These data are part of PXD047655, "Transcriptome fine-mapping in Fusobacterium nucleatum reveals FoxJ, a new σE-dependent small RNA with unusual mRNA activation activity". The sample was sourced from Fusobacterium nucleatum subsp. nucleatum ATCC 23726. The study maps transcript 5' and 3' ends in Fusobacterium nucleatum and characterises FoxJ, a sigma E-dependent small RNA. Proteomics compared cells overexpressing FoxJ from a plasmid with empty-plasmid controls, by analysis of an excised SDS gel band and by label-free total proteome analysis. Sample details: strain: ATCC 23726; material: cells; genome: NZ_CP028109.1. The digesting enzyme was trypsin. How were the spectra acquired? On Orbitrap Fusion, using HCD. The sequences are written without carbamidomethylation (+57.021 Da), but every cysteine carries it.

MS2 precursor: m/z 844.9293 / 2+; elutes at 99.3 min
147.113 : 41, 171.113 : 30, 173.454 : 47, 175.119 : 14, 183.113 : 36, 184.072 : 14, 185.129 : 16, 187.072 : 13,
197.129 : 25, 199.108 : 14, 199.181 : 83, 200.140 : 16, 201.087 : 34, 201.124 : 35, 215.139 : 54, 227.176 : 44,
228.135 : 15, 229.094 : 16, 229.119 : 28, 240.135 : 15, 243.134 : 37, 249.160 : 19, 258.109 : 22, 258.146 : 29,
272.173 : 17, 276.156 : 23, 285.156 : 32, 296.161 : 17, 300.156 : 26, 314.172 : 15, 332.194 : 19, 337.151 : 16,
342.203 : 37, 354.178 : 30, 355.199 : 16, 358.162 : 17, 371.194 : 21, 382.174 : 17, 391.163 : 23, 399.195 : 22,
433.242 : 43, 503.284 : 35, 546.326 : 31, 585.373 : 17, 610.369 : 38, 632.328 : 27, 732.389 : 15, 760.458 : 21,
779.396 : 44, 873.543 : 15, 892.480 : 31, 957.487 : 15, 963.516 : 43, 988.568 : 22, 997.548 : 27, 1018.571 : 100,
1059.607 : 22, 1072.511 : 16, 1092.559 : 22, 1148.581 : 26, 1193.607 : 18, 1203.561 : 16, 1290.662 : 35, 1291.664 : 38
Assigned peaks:
y1: 147.113
y2: 276.156
y4: 503.284
y5: 632.328
y6: 779.396
y7: 892.480
y8: 963.516
y9: 1092.559
y10: 1193.607
y11: 1290.662
b2: 171.113
b3: 285.156
y2-H2O: 258.146
b4-NH3: 382.174
EAL-H2O internal: 296.161
EAL internal: 314.172
FEN internal: 391.163
y11 13C: 1291.664
Best candidate: LGNNPTEALFENIEK
Confidence: firm
Modifications: none; Molecular formula: C74H117N19O26; Precursor mass error: +1.4 ppm; Bond coverage: 12 of 14; Source protein: ABC transporter, substrate-binding protein, family 5 (dppA, D5RB36); Protein's organism: Fusobacterium nucleatum; Measured neutral mass: 1687.844 Da; Stretches of unproven order: L1-G2, N12-I13